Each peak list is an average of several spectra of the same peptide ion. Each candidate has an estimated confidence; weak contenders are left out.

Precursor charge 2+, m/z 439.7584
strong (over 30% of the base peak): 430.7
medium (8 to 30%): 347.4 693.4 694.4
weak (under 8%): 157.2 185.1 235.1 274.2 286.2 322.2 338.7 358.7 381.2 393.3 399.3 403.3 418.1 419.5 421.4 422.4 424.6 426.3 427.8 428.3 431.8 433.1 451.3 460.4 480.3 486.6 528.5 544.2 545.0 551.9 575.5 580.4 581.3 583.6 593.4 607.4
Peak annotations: y3 +AFR (393.3) | y4 +S (480.3) | y6 +TI (694.4) | b2 +LA (185.1) | y6-H2O^2+ (338.7) | precursor-H2O^2+ (430.7)
Best match: LATISAFR
Posterior probability: 98%
Modifications: none | Chemical formula: C40H67N11O11 | Matched intensity: 62% | Protein match: Elongation factor G, mitochondrial (mef1, Q9USZ1) | Location: 657-664 | Stretches of unproven order: L1-A2, T3-I4, A6-R8

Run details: Biological source: Schizosaccharomyces pombe. The fragments were produced by CID. Fragment masses are of low resolution, good to about 0.5 m/z.